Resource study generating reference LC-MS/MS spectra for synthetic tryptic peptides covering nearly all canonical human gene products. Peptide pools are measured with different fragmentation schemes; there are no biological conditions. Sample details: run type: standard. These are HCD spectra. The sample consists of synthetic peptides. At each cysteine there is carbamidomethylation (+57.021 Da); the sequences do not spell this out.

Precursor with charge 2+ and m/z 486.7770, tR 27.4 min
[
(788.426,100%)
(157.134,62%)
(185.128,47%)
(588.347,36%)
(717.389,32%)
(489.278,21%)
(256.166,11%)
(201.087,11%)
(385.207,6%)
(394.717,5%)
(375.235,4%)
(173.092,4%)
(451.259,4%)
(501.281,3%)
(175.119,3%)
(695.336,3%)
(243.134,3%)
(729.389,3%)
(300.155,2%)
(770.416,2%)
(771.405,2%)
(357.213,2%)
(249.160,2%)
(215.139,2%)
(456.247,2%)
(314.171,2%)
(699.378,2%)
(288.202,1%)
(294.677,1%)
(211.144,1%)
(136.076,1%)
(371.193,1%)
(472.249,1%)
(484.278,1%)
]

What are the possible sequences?
ALAEVNSLR
Estimated probability: 0.99

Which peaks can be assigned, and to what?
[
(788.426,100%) y7
(157.134,62%) a2
(185.128,47%) b2
(588.347,36%) y5
(717.389,32%) y6
(489.278,21%) y4
(256.166,11%) b3
(201.087,11%) int(AE)
(385.207,6%) b4
(394.717,5%) y7(2+)
(375.235,4%) y3
(173.092,4%) int(AE-28)
(451.259,4%) y8(2+)
(501.281,3%) ?
(175.119,3%) y1
(695.336,3%) ?
(243.134,3%) ?
(729.389,3%) ?
(300.155,2%) int(AEV)
(770.416,2%) y7-18
(771.405,2%) y7-17
(357.213,2%) a4
(249.160,2%) ?
(215.139,2%) ?
(456.247,2%) ?
(314.171,2%) int(LAE)
(699.378,2%) y6-18
(288.202,1%) y2
(294.677,1%) y5(2+)
(211.144,1%) ?
(136.076,1%) ?
(371.193,1%) ?
(472.249,1%) y4-17
(484.278,1%) b5
]

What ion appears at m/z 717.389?
At m/z 717.389: y6, corresponding to the last 6 residues (EVNSLR), charge 1+.